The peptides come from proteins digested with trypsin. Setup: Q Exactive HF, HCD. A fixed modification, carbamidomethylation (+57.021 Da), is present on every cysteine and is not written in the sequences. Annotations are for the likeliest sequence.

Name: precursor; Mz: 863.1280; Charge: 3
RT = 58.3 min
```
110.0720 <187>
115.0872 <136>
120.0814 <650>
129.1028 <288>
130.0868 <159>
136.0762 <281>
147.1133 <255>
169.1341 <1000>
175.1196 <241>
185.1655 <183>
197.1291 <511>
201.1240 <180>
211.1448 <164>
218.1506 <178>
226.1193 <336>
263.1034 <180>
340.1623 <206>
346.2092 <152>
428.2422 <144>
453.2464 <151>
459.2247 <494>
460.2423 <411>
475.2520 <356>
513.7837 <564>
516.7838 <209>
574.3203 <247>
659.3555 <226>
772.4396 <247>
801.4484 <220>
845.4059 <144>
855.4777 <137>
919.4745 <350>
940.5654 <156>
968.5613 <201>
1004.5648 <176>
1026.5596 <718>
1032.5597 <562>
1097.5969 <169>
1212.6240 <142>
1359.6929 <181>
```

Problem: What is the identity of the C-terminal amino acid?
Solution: Lysine [K].

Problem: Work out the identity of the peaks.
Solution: 147.1133 [y1], 218.1506 [y2], 346.2092 [y3], 475.2520 [y4], 574.3203 [y5], 801.4484 [y7], 1026.5596 [y9], 513.7837 [y9^2+], 1097.5969 [y10], 1212.6240 [y11], 1359.6929 [y12], 659.3555 [b5], 772.4396 [b6], 919.4745 [b7], 460.2423 [b7^2+], 1032.5597 [b8], 516.7838 [b8^2+], 129.1028 [y1-18], 130.0868 [y1-17], 201.1240 [y2-17], 855.4777 [b7-64], 968.5613 [b8-64], 1004.5648 [a8], 169.1341 [internal PV-28], 197.1291 [internal PV], 211.1448 [internal LP], 226.1193 [internal PQ], 263.1034 [internal FD], 340.1623 [internal PQN], 453.2464 [internal PQNL], 459.2247 [internal PVFD], 120.0814 [immonium F]

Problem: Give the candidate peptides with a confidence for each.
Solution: IRM(+15.99)IEIM(+15.99)LPVFDAPQNLVEQAK - 0.99